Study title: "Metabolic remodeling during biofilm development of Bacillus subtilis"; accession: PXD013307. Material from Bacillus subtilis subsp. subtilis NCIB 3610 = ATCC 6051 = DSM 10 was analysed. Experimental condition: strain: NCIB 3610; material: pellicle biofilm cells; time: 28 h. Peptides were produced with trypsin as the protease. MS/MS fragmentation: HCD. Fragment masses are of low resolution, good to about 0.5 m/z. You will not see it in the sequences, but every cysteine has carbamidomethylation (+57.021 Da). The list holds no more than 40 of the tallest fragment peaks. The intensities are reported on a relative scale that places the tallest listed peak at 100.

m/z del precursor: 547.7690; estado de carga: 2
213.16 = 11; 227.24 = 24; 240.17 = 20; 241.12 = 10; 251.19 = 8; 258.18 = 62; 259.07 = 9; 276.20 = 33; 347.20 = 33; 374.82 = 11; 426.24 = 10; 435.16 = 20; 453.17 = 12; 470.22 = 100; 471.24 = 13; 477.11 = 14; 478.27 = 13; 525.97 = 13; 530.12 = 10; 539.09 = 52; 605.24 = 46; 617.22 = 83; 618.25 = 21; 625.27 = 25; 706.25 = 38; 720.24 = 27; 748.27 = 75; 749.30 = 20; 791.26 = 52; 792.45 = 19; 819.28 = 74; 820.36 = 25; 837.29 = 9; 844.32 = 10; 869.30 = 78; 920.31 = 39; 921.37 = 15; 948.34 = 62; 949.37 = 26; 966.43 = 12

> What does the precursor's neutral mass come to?
From (m/z − 1.00728) × 2 we get 1093.523 Da.

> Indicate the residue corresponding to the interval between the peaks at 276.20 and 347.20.
Subtraction gives 71.00, which matches the residue mass of alanine (A) (71.04).

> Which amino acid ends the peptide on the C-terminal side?
Lysine (K)

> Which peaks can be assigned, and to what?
[(240.17, "b2-H2O"), (258.18, "b2"), (276.20, "y2"), (347.20, "y3"), (374.82, "b6++"), (453.17, "b4-NH3"), (470.22, "b4"), (471.24, "b4 iso1"), (539.09, "parent-H2O++"), (617.22, "b5"), (618.25, "b5 iso1"), (625.27, "y5"), (748.27, "b6"), (749.30, "b6 iso1"), (819.28, "b7"), (820.36, "b7 iso1"), (837.29, "y7"), (948.34, "b8"), (949.37, "b8 iso1")]

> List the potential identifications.
1. RTPDFMAEK [99%]

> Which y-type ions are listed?
y2, y3, y5 and y7.

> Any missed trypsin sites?
1 left uncut: after R1.

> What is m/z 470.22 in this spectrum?
That peak, m/z 470.22, is b4: the first 4 residues (RTPD), charge 1+.